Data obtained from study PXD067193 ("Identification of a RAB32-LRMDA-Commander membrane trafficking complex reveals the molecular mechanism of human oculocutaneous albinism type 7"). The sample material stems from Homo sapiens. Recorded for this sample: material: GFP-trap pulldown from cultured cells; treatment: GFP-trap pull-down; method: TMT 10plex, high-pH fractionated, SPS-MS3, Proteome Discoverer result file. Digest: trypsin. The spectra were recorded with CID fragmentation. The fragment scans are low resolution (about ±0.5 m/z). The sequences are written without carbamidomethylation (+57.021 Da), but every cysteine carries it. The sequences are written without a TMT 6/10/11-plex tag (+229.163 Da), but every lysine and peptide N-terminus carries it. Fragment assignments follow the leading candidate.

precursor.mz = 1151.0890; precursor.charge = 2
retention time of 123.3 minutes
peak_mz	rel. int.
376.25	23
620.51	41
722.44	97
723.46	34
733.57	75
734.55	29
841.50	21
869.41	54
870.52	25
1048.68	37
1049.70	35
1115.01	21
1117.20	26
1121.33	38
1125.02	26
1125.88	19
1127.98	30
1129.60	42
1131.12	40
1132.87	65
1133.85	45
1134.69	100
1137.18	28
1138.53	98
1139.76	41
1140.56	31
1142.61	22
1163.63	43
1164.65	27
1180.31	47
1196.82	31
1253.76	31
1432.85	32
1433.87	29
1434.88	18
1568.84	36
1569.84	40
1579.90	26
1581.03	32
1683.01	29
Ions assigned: 376.25 [y1], 620.51 [y3], 722.44 [b4], 723.46 [b4 isotope], 733.57 [y4], 734.55 [y4 isotope], 841.50 [a5], 869.41 [b5], 870.52 [b5 isotope], 1048.68 [y7], 1138.53 [b8], 1163.63 [y8], 1164.65 [y8 isotope], 1253.76 [b9], 1432.85 [y11], 1433.87 [y11 isotope], 1568.84 [b12], 1569.84 [b12 isotope], 1579.90 [y12]
Putative IDs:
  TLYDFPGN(deam)DAEDLPFK (confidence 90%)
Molecular formula: C101[13C]8H159N19[15N]2O33; Calculated monoisotopic mass: 2300.1618 Da; Precursor mass error: +0.7 ppm; Matched intensity: 51%; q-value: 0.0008; Protein match: Crk-like protein (CRKL, P46109); Protein positions: 130-145; Neutral mass: 2300.163 Da